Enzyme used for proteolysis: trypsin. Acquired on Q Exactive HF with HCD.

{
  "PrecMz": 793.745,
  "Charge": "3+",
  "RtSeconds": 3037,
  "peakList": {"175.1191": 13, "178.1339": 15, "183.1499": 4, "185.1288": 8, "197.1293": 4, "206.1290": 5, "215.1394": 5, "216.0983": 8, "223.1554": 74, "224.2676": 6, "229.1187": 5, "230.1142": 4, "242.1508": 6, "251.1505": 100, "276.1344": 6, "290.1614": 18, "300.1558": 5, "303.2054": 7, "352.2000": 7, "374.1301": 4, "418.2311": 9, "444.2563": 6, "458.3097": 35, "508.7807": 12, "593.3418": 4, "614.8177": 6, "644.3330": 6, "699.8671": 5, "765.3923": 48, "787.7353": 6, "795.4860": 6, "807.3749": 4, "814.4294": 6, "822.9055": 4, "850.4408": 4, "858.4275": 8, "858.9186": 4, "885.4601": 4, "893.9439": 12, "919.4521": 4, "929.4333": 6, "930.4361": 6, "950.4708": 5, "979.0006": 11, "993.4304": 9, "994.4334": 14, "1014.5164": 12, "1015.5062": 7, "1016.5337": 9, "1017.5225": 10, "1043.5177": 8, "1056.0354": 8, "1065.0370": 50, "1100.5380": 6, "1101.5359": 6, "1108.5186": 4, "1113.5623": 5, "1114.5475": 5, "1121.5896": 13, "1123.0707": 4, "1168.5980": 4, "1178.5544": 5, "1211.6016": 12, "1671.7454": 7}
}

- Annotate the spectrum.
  {"175.1191": "y1 +R", "458.3097": "y4 +LLG", "444.2563": "y8²⁺", "508.7807": "y9²⁺ +E", "614.8177": "y11²⁺ +PD", "699.8671": "y13²⁺ +GL", "765.3923": "y14²⁺ +M", "822.9055": "y15²⁺ +D", "858.4275": "y16²⁺ +A", "893.9439": "y17²⁺ +A", "979.0006": "y19²⁺ +GL", "1014.5164": "y20²⁺ +A", "1065.0370": "y21²⁺ +T", "1121.5896": "y22²⁺ +L", "251.1505": "b2 +HL", "352.2000": "b3 +T", "593.3418": "b6 +AGL", "850.4408": "b9 +AAD", "1113.5623": "y10-H2O", "1114.5475": "y10-NH3", "1211.6016": "y11-NH3", "1056.0354": "y21-H2O²⁺", "223.1554": "a2", "787.7353": "p-H2O³⁺", "185.1288": "LA internal", "197.1293": "LT-H2O internal", "215.1394": "LT internal", "229.1187": "DL internal", "230.1142": "TAG internal", "242.1508": "AGL internal", "300.1558": "ADL internal"}

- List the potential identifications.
  HLTAGLAADMGLPDESRADLLGR (99%)